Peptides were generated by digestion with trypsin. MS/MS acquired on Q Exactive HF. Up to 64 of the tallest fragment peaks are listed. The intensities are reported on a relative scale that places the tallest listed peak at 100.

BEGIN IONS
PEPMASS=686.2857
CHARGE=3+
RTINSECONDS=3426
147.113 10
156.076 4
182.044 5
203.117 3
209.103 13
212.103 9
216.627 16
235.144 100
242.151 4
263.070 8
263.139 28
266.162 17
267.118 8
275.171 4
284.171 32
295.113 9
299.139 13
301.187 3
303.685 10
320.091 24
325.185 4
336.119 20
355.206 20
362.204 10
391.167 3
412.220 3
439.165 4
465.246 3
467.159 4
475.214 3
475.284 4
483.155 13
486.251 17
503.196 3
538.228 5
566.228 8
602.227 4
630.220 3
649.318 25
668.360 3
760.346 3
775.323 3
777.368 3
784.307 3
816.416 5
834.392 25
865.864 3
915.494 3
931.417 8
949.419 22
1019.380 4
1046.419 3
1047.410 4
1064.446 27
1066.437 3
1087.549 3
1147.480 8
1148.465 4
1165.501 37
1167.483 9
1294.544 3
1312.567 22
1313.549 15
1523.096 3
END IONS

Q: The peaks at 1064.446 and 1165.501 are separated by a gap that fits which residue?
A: That is a gap of 101.055, so it matches threonine (T) (residue mass 101.048).

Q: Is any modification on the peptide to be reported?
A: Modified: yes (oxidation on M6).

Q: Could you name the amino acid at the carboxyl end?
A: Lysine, i.e. K.

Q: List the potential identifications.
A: VYYGDM(ox)FTDDGQYMAHK
Posterior probability: 99%

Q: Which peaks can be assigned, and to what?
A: y1 at 147.113, y2 at 284.171, y3 at 355.206, y4 at 486.251, y5 at 649.318, y6 at 777.368, y7 at 834.392, y8 at 949.419, y8++ at 475.214, y9 at 1064.446, y10 at 1165.501, y11 at 1312.567, b2 at 263.139, y2-H2O at 266.162, y6-NH3 at 760.346, y8-H2O at 931.417, y9-NH3 at 1047.410, y10-H2O at 1147.480, y10-NH3 at 1148.465, y11-H2O at 1294.544, a2 at 235.144, internal-AH at 209.103, internal-DM(ox) at 263.070, internal-M(ox)F-CO at 267.118, internal-M(ox)F at 295.113, internal-GDM(ox) at 320.091, internal-YGD at 336.119, internal-GDM(ox)F at 467.159, internal-YGDM(ox) at 483.155

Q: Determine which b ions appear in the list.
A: b2.

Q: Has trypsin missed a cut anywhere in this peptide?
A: Missed sites: 0.